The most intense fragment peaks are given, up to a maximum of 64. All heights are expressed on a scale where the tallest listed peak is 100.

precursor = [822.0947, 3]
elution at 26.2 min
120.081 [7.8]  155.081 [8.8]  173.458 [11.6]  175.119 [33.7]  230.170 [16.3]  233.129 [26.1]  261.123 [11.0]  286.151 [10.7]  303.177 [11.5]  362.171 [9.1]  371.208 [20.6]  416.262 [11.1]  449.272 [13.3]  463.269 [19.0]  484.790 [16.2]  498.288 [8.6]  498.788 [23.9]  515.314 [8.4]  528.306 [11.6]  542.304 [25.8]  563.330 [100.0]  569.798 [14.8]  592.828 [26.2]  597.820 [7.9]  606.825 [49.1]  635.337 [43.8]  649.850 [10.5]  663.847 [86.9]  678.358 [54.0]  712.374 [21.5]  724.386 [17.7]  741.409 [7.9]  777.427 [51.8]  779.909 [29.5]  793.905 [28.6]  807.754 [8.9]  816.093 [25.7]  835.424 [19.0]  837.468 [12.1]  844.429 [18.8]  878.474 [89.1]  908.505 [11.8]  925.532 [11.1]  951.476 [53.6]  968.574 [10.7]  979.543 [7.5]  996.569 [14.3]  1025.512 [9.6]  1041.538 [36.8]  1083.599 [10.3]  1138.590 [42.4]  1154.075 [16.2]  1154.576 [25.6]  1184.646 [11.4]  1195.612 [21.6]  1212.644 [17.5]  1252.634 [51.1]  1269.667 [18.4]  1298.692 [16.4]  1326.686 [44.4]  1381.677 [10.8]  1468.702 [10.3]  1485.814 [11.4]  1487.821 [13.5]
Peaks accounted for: 175.12: y1, 303.18: y2, 416.26: y3, 563.33: y4, 678.36: y5, 777.43: y6, 878.47: y7, 1041.54: y8, 1138.59: y9, 569.80: y9(2+), 1195.61: y10, 1252.63: y11, 1381.68: y12, 1468.70: y13, 515.31: b2, 741.41: b4, 371.21: b4(2+), 925.53: b6, 463.27: b6(2+), 996.57: b7, 498.79: b7(2+), 1083.60: b8, 542.30: b8(2+), 1212.64: b9, 606.83: b9(2+), 1269.67: b10, 635.34: b10(2+), 1326.69: b11, 663.85: b11(2+), 712.37: b12(2+), 793.91: b13(2+), 844.43: b14(2+), 951.48: b16(2+), 286.15: y2-NH3, 498.29: b2-NH3, 724.39: b4-NH3, 837.47: b5-NH3, 908.51: b6-NH3, 979.54: b7-NH3, 597.82: b9-H2O(2+), 835.42: b14-H2O(2+), 968.57: a7, 1184.65: a9, 1298.69: a11, 816.09: precursor-H2O(3+), 155.08: int GP, 233.13: int PY-CO, 261.12: int PY, 362.17: int PYT, 120.08: imm(F), 230.17: whole tag
Assignment: (+229.16)-ERPELAASEGGPYTVDFLQR
Probability correct: 0.98
Molecular formula: C106[13C]4H171N28[15N]O35 | Calculated mass: 2463.2597 Da | Matched intensity: 86% | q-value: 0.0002 | Protein match: Speriolin (SPATC1, Q76KD6) | Measured neutral mass: 2463.262 Da

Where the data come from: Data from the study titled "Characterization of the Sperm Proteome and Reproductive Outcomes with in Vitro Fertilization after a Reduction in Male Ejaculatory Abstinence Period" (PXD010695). The sample comes from Homo sapiens. The sample: material: sperm from semen; clinical group: normal. Cleavage enzyme: trypsin. Fragmentation: HCD; instrument: Orbitrap Fusion.